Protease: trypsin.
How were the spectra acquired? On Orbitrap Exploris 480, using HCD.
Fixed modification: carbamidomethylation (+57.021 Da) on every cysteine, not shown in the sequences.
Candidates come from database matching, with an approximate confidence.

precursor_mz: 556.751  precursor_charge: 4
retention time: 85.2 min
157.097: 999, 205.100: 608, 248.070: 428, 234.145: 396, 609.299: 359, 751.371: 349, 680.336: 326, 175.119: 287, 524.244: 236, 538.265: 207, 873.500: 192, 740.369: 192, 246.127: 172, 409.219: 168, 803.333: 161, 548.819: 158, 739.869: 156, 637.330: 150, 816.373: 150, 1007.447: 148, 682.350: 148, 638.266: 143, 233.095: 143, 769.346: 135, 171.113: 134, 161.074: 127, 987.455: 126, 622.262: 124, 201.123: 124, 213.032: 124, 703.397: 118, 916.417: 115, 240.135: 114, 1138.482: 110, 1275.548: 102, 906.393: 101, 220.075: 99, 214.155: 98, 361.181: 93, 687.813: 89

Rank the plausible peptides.
TMSCIGSIVHMTHFSDADSK
Certainty: very strong

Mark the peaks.
205.100 (a2) | 233.095 (b2) | 234.145 (y2) | 622.262 (y6) | 638.266 (y11++) | 687.813 (y12++) | 769.346 (y7) | 816.373 (y15++) | 906.393 (y8) | 987.455 (y18-H2O++) | 1007.447 (y9) | 1138.482 (y10) | 1275.548 (y11)

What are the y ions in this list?
y2, y6, y7, y8, y9, y10, y11, y12 and y15.

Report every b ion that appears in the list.
b2.

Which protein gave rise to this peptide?
Alanine racemase (alr, Q1LNJ3), residues 147 to 166.